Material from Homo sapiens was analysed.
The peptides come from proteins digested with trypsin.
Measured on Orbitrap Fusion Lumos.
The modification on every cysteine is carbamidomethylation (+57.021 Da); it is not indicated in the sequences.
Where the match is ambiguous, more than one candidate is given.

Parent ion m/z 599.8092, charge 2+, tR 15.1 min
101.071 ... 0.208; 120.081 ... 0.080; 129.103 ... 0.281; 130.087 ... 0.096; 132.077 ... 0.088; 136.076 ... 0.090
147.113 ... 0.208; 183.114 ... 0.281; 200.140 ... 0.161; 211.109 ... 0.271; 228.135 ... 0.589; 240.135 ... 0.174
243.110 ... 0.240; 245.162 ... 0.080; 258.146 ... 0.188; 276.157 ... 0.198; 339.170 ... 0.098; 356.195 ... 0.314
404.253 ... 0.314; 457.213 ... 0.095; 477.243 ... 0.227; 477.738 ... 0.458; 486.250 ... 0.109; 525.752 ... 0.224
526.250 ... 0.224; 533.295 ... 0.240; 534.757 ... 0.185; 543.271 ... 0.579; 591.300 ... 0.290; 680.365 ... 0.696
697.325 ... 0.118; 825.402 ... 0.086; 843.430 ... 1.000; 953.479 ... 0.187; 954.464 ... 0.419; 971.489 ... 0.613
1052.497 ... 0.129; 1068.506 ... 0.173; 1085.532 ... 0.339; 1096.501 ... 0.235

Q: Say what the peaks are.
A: {"y1 +K": 147.113, "y2 +E": 276.157, "y3 +K": 404.253, "y4 +Q(deam)": 533.295, "y5 +F": 680.365, "y6 +Y": 843.430, "y7 +Q": 971.489, "y7++": 486.250, "y8 +N": 1085.532, "y8++": 543.271, "b2 +LN": 228.135, "b3 +Q": 356.195, "y1-H2O": 129.103, "y1-NH3": 130.087, "y2-H2O": 258.146, "y7-H2O": 953.479, "y7-NH3": 954.464, "y7-H2O++": 477.243, "y7-NH3++": 477.738, "y8-NH3": 1068.506, "y8-NH3++": 534.757, "b2-NH3": 211.109, "b3-NH3": 339.170, "a2": 200.140, "prec-NH3++": 591.300, "internal-NQ": 243.110, "immonium Q": 101.071, "immonium F": 120.081, "immonium Y": 136.076}

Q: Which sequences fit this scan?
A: LNQYFQ(deam)KEK (0.99)

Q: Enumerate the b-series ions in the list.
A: b2 and b3.

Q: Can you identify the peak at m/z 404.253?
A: m/z 404.253 corresponds to y3, i.e. the last 3 residues (KEK), charge 1+.